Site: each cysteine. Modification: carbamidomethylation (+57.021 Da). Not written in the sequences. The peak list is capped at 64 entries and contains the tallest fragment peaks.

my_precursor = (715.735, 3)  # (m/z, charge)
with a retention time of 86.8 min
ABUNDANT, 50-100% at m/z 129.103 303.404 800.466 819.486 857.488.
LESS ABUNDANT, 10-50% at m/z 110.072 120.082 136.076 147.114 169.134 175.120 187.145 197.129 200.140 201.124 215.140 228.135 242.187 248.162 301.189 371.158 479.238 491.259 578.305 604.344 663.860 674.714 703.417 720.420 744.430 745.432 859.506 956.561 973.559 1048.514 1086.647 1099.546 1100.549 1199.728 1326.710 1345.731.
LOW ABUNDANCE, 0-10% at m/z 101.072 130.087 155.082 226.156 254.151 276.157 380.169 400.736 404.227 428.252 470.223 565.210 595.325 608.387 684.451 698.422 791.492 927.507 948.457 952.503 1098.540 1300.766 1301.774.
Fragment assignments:
857.488,y9
800.466,y8
819.486,b8
604.344,y6
175.120,y1
491.259,y5
1326.710,y14
371.158,internal PGTD
578.305,y12-NH3++
956.561,y10
973.559,b10
242.187,b2
663.860,y14++
110.072,H immonium
197.129,internal VP
720.420,b7
201.124,internal IS
169.134,internal VP-CO
703.417,y7
1345.731,b14
595.325,b12++
254.151,internal VPG
791.492,a8
952.503,y20++
155.082,internal PG
470.223,internal PGTDV
400.736,y8++
380.169,internal NAGH
404.227,y4
Best match: LKVNAGHVPGTDVGPVISAASR
ID confidence: 99%
Modifications: none | Monoisotopic mass: 2144.1702 Da | Intensity explained: 54% | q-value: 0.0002 | Order not fixed by the main ion series: L1-K2, V3-H7, P9-G10, T11-D12, A19-S21

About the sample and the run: Biological source: Drosophila melanogaster. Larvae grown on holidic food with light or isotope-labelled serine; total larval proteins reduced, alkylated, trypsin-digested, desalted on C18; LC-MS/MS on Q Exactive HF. The proteins had been digested by trypsin. Spectra were acquired by HCD fragmentation.